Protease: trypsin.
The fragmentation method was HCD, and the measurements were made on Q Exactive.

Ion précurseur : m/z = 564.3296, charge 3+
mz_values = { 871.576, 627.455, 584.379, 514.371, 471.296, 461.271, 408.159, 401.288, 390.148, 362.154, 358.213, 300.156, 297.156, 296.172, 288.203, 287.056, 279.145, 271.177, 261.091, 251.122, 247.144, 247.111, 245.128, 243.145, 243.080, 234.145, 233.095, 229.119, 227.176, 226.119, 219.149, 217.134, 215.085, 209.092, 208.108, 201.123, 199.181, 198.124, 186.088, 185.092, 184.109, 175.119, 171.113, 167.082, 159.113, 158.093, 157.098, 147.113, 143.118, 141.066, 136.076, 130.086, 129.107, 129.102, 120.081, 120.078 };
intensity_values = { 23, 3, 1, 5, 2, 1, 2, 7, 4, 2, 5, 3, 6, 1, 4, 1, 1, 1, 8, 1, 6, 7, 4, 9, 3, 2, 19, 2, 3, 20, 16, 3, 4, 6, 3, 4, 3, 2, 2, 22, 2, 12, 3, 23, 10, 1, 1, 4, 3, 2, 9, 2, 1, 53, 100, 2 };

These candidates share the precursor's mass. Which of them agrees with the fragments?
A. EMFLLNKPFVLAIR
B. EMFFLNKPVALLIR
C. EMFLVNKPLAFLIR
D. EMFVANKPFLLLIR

D, peptide EMFVANKPFLLLIR.

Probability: 99%
Explained peaks:
- immonium F, 120.081
- internal VA-CO, 143.118
- y1-NH3, 158.093
- internal VA, 171.113
- y1, 175.119
- internal AN, 186.088
- internal LL-CO, 199.181
- internal PF-CO, 217.134
- internal FV-CO, 219.149
- internal LL, 227.176
- a2, 233.095
- b2-H2O, 243.080
- internal NK, 243.145
- internal PF, 245.128
- internal FV, 247.144
- b2, 261.091
- y2-NH3, 271.177
- y2, 288.203
- internal PFL, 358.213
- b3-H2O, 390.148
- y3, 401.288
- b3, 408.159
- internal PFLL, 471.296
- y4, 514.371
- internal PFLLL, 584.379
- y5, 627.455
- y7, 871.576